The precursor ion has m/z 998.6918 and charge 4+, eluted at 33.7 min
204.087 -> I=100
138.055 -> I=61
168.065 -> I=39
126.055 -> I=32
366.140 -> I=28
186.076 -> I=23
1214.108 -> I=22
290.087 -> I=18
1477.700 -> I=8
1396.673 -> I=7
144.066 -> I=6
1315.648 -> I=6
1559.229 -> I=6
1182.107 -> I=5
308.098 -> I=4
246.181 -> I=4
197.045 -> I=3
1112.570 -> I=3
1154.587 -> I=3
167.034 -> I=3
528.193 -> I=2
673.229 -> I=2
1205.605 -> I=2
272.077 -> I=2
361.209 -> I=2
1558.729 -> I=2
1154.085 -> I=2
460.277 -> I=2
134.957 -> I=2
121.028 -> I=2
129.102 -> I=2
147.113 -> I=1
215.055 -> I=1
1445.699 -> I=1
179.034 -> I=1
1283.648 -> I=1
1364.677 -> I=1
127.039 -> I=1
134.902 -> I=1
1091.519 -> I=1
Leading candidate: IN(+1767.62)VSYTGERPSSNM(+15.99)VIVDVK
ID confidence: 90%
Mods: an N-glycan of composition HexNAc4Hex4NeuGc1 on N2 and oxidation on M14 | Calculated monoisotopic mass: 3990.7397 Da | Mass error: -0.4 ppm | Share of listed intensity explained: 84% | Bonds covered: 4 of 19 | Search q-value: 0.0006 | From protein: Pregnancy zone protein (Pzp, Q61838) | Protein's organism: Mus musculus | Observed mass: 3990.738 Da | Order not shown by the fragments: I1-I16
Fragment ions: {"129.102": "y1-H2O", "138.055": "HexNAc fragment", "144.066": "HexNAc fragment", "147.113": "y1", "168.065": "HexNAc-2H2O", "186.076": "HexNAc-H2O", "204.087": "HexNAc", "246.181": "y2", "290.087": "NeuGc-H2O", "308.098": "NeuGc", "361.209": "y3", "366.140": "HexHexNAc", "460.277": "y4", "528.193": "Hex2HexNAc", "1112.570": "Y0^2+", "1214.108": "Y1^2+", "1315.648": "Y2^2+", "1396.673": "Y3^2+", "1477.700": "Y4^2+", "1558.729": "Y5^2+", "1559.229": "Y5^2+ isotope"}

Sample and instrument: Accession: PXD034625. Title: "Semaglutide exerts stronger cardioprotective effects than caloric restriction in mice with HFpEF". This one is from Mus musculus. Conditions of this sample: material: blood plasma. The proteins were cleaved with trypsin. Peptides were fragmented with HCD.